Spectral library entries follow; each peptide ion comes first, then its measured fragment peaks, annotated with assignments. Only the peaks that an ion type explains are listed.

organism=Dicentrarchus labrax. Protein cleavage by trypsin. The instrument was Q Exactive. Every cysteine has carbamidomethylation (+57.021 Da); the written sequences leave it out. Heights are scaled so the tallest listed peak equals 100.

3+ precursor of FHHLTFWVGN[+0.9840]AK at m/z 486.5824
110.071, 31.5% immonium H
120.081, 100.0% immonium F
129.102, 52.0% y1-H2O
130.086, 19.4% y1-NH3
147.113, 38.2% y1
159.092, 94.1% immonium W
187.086, 9.4% y4-NH3^2
200.139, 8.1% y2-H2O
201.123, 5.7% y2-NH3
218.150, 73.9% y2
223.155, 5.8% HL-CO internal
251.150, 15.7% HL internal
275.125, 7.0% HH internal
285.134, 18.9% b2
333.176, 17.9% y3
372.187, 5.9% y4-H2O
390.198, 51.7% y4
404.182, 11.7% b3-H2O
422.193, 29.5% b3
489.266, 35.7% y5
535.277, 9.1% b4
618.313, 17.8% b5-H2O
636.325, 10.2% b5
675.344, 17.3% y6
765.381, 10.1% b6-H2O
783.392, 7.8% b6
Estimated confidence: 99%

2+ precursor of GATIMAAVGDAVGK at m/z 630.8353
101.071, 77.1% a2
129.066, 20.7% b2
129.102, 87.6% y1-H2O
130.086, 30.9% y1-NH3
147.113, 36.1% y1
157.097, 18.3% VG internal
171.113, 14.2% AV internal
186.124, 24.0% y2-H2O
187.144, 62.7% TI-CO internal
197.129, 38.0% TI-H2O internal
204.134, 69.9% y2
212.103, 92.9% b3-H2O
215.139, 29.2% TI internal
230.113, 89.8% b3
242.150, 27.3% AAV internal
244.093, 20.8% GDA internal
303.202, 29.6% y3
315.203, 15.8% a4
325.187, 75.7% b4-H2O
343.161, 22.8% AVGD internal
343.197, 24.0% b4
374.239, 53.7% y4
456.228, 15.4% b5-H2O
527.264, 15.0% b6-H2O
546.288, 91.1% y6
598.299, 14.9% b7-H2O
645.358, 46.5% y7
716.393, 78.4% y8
787.431, 93.7% y9
918.472, 100.0% y10
Estimated confidence: 99%